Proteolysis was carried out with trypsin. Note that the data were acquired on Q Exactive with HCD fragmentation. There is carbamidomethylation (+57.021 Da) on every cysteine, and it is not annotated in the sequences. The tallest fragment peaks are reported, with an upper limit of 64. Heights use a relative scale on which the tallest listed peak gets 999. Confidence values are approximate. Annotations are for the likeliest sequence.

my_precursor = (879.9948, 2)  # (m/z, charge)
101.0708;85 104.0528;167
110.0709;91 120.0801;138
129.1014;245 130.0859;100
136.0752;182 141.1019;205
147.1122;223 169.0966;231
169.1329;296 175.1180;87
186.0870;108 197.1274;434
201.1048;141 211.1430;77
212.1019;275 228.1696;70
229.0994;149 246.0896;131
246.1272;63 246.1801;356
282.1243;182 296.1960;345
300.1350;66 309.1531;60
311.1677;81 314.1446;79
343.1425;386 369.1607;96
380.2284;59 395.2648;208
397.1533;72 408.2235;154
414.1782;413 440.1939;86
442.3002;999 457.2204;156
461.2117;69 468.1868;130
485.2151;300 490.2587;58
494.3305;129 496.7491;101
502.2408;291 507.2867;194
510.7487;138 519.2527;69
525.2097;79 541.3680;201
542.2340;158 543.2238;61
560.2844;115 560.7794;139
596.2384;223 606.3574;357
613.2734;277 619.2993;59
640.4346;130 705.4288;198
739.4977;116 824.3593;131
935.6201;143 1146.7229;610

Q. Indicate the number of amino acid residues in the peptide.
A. A total of 17 residues.

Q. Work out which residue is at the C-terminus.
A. Lysine (K)

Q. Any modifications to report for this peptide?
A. No reportable modification.

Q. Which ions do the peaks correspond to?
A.
147.11 y1 +K
246.18 y2 +V
442.30 y4 +PV
541.37 y5 +V
640.43 y6 +V
739.50 y7 +V
935.62 y9 +PV
1146.72 y11 +PN
169.10 b2 +AP
300.14 b3 +M
414.18 b4 +N
485.22 b5 +A
613.27 b6 +Q
824.36 b8 +PN
129.10 y1-H2O
130.09 y1-NH3
228.17 y2-H2O
282.12 b3-H2O
397.15 b4-NH3
468.19 b5-NH3
141.10 a2
457.22 a5
169.13 internal PV-CO
186.09 internal NA
197.13 internal PV
201.10 internal PM-CO
212.10 internal PN
229.10 internal PM
246.09 internal MN
296.20 internal PVV
309.15 internal PNP
311.17 internal NPV
314.14 internal NAQ
343.14 internal PMN
395.26 internal PVVV
408.22 internal PNPV
494.33 internal PVVVV
507.29 internal PNPVV
542.23 internal PMNAQ
606.36 internal PNPVVV
101.07 imm. Q
104.05 imm. M

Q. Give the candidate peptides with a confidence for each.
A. APMNAQPNPVVVVPVVK
Confidence: very high
Alternative assignments: none found

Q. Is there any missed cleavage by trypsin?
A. No missed sites.

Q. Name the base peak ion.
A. The signal at m/z 442.3002 is annotated y4: the last 4 residues (PVVK), charge 1+.

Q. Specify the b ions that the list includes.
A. b2, b3, b4, b5, b6 and b8.